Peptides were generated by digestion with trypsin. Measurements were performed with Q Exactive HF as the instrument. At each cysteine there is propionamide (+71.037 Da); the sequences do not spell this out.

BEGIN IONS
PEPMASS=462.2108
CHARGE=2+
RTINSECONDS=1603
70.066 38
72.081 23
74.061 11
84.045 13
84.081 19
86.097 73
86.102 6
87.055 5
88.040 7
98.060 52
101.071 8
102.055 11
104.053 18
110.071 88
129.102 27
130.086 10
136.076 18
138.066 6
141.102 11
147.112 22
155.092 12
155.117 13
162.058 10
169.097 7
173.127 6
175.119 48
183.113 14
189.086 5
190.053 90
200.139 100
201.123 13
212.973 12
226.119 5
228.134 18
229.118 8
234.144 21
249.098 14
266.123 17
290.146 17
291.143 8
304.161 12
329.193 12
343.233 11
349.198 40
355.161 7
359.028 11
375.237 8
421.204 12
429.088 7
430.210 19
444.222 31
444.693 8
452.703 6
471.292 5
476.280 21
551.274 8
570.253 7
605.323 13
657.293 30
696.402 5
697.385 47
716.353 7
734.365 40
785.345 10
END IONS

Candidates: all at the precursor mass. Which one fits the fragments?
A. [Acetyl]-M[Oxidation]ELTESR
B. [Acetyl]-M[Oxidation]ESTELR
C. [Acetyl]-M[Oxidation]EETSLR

Result: C, [Acetyl]-M[Oxidation]EETSLR. Tally of matched b and y ions: 4 for A, 4 for B and 6 for C.

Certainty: 99%
Fragment ions: 74.061 immonium T, 84.045 immonium E-H2O, 86.097 immonium L/I, 102.055 immonium E, 104.053 immonium M, 162.058 a1, 175.119 y1, 190.053 b1, 375.237 y3, 430.210 precursor-CH4SO^2, 476.280 y4, 605.323 y5, 716.353 y6-H2O, 734.365 y6